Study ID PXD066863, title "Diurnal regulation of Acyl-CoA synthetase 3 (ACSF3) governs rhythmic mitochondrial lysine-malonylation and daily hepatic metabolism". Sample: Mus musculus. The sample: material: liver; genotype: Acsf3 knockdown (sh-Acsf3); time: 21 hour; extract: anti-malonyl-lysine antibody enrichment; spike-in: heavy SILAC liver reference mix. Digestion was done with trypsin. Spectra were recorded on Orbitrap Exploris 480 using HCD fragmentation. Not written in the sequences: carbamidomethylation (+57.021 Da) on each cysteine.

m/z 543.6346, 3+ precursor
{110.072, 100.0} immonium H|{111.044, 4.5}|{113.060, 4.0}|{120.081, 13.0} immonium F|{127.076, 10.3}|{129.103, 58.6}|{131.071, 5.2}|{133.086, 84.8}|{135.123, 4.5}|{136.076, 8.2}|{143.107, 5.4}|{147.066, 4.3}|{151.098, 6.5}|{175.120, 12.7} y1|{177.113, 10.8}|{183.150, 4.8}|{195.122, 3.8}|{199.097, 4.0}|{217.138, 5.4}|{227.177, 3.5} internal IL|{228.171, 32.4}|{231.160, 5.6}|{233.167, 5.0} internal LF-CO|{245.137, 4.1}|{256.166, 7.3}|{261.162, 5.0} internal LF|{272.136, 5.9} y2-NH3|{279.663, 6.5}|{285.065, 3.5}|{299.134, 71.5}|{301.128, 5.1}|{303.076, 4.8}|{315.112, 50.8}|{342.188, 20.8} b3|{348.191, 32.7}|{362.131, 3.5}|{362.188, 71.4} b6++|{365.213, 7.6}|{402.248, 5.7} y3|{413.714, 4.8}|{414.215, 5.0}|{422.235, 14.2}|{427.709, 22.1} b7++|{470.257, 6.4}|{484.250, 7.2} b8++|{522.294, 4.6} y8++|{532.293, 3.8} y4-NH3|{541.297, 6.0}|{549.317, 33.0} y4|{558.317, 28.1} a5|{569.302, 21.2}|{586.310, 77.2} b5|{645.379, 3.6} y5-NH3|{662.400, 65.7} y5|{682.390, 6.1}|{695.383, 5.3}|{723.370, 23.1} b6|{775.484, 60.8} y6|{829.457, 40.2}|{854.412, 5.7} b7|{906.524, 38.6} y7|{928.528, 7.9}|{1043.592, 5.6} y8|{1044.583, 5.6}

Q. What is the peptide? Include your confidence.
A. RGQPFHMILFLNR (confident, 99%)

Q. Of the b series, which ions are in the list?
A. b3, b5, b6, b7 and b8.

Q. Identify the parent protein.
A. Protein-glutamine gamma-glutamyltransferase K (Tgm1, Q9JLF6), residues 142 to 154.